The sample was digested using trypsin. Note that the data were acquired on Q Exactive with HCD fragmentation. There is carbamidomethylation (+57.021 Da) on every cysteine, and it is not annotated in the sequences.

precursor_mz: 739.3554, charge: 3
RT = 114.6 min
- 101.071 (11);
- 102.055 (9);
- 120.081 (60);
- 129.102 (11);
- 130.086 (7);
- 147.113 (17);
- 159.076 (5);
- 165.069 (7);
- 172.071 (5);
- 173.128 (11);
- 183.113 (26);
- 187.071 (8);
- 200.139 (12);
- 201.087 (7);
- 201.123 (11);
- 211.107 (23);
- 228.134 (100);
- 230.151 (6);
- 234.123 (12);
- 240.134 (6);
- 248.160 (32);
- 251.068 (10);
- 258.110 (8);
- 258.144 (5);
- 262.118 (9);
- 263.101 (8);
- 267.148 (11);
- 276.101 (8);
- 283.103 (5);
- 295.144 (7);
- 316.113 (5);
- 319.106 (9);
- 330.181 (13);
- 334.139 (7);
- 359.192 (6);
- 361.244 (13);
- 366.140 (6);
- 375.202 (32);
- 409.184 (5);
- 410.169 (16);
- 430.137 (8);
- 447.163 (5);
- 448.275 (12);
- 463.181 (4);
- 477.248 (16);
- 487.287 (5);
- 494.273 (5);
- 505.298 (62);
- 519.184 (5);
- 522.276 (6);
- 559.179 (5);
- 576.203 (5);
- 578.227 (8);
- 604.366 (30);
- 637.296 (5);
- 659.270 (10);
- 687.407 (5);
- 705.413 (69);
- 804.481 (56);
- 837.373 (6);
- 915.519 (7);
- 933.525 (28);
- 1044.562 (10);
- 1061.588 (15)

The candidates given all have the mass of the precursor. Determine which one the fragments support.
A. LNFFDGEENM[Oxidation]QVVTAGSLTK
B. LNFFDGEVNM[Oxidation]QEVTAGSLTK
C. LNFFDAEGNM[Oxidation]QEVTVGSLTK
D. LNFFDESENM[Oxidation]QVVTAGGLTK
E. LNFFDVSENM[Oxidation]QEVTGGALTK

Candidate C: LNFFDAEGNM[Oxidation]QEVTVGSLTK. Count of matched b and y ions: 9 for A, 9 for B, 14 for C, 8 for D and 7 for E.

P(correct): 99%
What each peak is:
- 101.071: imm(Q)
- 102.055: imm(E)
- 120.081: imm(F)
- 129.102: y1-H2O
- 130.086: y1-NH3
- 147.113: y1
- 159.076: DA-CO internal
- 172.071: GN internal
- 173.128: VT-CO internal
- 183.113: VT-H2O internal
- 187.071: DA internal
- 200.139: a2
- 201.087: AE internal
- 201.123: VT internal
- 211.107: b2-NH3
- 228.134: b2
- 230.151: y2-H2O
- 234.123: NF-CO internal
- 240.134: TVG-H2O internal
- 248.160: y2
- 258.110: QE internal
- 258.144: TVG internal
- 262.118: NF internal
- 263.101: FD internal
- 267.148: FF-CO internal
- 276.101: M[Oxidation]Q internal
- 295.144: FF internal
- 316.113: DAE internal
- 319.106: GNM[Oxidation] internal
- 334.139: FDA internal
- 359.192: GSLT internal
- 361.244: y3
- 375.202: b3
- 409.184: NFF internal
- 410.169: FFD internal
- 447.163: GNM[Oxidation]Q internal
- 448.275: y4
- 463.181: FDAE internal
- 487.287: y5-H2O
- 505.298: y5
- 519.184: NM[Oxidation]QE internal
- 604.366: y6
- 637.296: b5
- 687.407: y7-H2O
- 705.413: y7
- 804.481: y8
- 837.373: b7
- 915.519: y9-H2O
- 933.525: y9
- 1044.562: y10-NH3
- 1061.588: y10